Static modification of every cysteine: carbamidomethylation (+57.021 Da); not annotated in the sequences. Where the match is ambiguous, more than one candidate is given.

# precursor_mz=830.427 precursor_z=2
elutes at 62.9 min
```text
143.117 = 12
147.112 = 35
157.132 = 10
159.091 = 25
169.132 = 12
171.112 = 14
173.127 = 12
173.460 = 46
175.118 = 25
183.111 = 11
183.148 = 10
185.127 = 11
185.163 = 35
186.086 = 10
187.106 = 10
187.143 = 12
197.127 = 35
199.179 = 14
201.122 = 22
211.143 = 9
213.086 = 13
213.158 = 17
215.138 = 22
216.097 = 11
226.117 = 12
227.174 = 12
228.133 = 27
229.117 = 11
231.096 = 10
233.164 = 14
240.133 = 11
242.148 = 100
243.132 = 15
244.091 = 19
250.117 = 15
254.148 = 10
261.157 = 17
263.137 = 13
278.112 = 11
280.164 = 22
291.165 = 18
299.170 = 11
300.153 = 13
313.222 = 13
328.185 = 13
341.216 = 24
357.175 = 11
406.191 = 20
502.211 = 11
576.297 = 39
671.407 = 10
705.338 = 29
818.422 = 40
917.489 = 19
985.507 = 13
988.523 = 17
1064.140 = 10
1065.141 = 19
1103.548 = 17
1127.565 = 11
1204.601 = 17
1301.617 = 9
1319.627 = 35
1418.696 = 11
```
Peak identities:
| m/z | ion |
|---|---|
| 147.11 | y1 |
| 187.11 | y2-NH3 |
| 242.15 | b3 |
| 291.17 | y3 |
| 300.15 | int. IEG |
| 313.22 | a4 |
| 328.19 | int. LVD |
| 341.22 | b4 |
| 406.19 | y4 |
| 576.30 | y6 |
| 705.34 | y7 |
| 818.42 | y8 |
| 917.49 | y9 |
| 988.52 | y10 |
| 1103.55 | y11 |
| 1204.60 | y12 |
| 1301.62 | y13-H2O |
| 1319.63 | y13 |
| 1418.70 | y14 |
Candidates:
  GALVDTDAVIEGLDSGK	99%
Modified residues: none | Theoretical neutral mass: 1658.8363 Da | Matched intensity: 41% | Cleavages seen: 12 of 16 | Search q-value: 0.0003 | Order not shown by the fragments: G1-L3, G12-L13, S15-G16

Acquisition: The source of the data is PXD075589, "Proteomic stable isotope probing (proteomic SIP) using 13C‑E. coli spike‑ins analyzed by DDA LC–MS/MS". Conditions of this sample: organism: mouse gut microbiome with Escherichia coli spike-in; material: feces peptides spiked with E. coli peptides; treatment: 13C-labeled E. coli peptide spike-in; dose: 50 atom% 13C. Proteolysis: trypsin. Data were collected with HCD fragmentation on Orbitrap Fusion.